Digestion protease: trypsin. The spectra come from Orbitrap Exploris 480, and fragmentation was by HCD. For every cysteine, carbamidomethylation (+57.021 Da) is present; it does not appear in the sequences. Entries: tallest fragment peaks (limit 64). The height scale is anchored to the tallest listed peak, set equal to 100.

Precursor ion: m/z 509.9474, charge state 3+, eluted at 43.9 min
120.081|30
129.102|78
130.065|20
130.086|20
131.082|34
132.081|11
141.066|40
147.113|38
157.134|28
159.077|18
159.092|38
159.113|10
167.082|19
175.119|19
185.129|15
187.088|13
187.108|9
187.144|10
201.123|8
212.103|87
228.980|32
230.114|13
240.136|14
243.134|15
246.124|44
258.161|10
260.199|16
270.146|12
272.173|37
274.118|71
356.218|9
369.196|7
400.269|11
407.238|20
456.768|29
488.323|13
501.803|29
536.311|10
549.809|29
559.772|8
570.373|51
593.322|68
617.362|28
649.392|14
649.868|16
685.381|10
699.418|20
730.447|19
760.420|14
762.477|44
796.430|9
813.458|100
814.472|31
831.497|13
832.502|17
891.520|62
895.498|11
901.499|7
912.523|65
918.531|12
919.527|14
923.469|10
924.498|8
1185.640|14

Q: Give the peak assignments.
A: 175.119 y1 +R | 272.173 y2 +P | 400.269 y3 +K | 570.373 y5 +GL | 699.418 y6 +E | 813.458 y7 +N | 407.238 y7^2 | 912.523 y8 +V | 456.768 y8^2 | 549.809 y9^2 +W | 1185.640 y10 +S | 593.322 y10^2 | 649.868 y11^2 +L | 685.381 y12^2 +A | 159.077 b2 +GT | 230.114 b3 +A | 796.430 y7-NH3 | 895.498 y8-NH3 | 141.066 b2-H2O | 212.103 b3-H2O | 131.082 a2 | 157.134 AL-CO internal | 185.129 AL internal | 201.123 LS internal | 246.124 SW-CO internal | 274.118 SW internal | 159.092 imm. W

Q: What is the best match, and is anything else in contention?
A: GTALSWVNEGLKPR (prob. 99%)

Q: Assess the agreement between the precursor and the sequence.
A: Error in ppm: -0.1 (calculated m/z 509.9475).

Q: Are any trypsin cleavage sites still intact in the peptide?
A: None were missed.

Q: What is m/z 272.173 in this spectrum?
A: m/z 272.173: y2, the last 2 residues (PR), charge 1+.

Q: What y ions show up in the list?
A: y1, y2, y3, y5, y6, y7, y8, y9, y10, y11 and y12.